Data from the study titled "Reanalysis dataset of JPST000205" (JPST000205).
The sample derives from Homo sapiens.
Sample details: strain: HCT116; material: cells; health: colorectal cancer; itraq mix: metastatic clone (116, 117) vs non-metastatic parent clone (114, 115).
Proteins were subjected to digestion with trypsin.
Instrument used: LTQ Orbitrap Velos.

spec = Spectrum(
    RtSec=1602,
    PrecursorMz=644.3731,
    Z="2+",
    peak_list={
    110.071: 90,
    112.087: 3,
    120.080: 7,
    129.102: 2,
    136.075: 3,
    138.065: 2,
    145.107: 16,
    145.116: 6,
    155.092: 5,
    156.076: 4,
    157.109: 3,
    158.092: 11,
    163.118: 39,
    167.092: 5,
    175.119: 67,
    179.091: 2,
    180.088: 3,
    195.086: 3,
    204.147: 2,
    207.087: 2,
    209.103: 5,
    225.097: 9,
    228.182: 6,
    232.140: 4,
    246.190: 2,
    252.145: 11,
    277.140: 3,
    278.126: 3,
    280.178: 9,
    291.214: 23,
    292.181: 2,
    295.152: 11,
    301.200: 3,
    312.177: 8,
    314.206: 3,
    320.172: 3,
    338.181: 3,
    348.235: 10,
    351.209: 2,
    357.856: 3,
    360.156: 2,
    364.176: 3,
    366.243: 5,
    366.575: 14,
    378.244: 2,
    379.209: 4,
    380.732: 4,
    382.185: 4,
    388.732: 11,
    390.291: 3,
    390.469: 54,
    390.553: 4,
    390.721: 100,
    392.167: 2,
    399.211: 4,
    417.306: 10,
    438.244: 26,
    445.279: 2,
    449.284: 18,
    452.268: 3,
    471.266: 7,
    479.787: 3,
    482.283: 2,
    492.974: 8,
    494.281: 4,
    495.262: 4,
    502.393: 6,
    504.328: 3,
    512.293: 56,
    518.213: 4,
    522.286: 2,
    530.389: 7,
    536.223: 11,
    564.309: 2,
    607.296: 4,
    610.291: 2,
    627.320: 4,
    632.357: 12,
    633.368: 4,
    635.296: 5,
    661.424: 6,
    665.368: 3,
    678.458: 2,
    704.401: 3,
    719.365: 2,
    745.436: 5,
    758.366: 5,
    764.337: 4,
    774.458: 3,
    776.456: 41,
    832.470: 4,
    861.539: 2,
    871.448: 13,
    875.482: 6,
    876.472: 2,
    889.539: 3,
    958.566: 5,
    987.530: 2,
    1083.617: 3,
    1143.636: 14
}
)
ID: [iTRAQ4plex]-K[iTRAQ4plex]LMDLSHR (almost certain)
Molecular formula: C50[13C]6H98N16[15N]2O14S
Backbone bonds with an ion: 7 of 7
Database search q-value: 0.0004
Source protein: Nucleoporin p54 (NUP54, Q7Z3B4)
Organism: Homo sapiens
Observed mass: 1286.732 Da
Labelled peaks: 175.119 [y1 +R]; 312.177 [y2 +H]; 399.211 [y3 +S]; 512.293 [y4 +L]; 627.320 [y5 +D]; 758.366 [y6 +M]; 871.448 [y7 +L]; 417.306 [b1 +[iTRAQ4plex]-K[iTRAQ4plex]]; 530.389 [b2 +L]; 661.424 [b3 +M]; 776.456 [b4 +D]; 388.732 [b4 2+]; 889.539 [b5 +L]; 445.279 [b5 2+]; 157.109 [y1-H2O]; 158.092 [y1-NH3]; 295.152 [y2-NH3]; 382.185 [y3-NH3]; 494.281 [y4-H2O]; 495.262 [y4-NH3]; 610.291 [y5-NH3]; 958.566 [b6-H2O]; 479.787 [b6-H2O 2+]; 502.393 [a2]; 861.539 [a5]; 320.172 [LSH-H2O internal]; 338.181 [LSH internal]; 360.156 [LMD internal]; 110.071 [Imm-H]; 112.087 [Imm-R-NH3]; 145.107 [tag ion]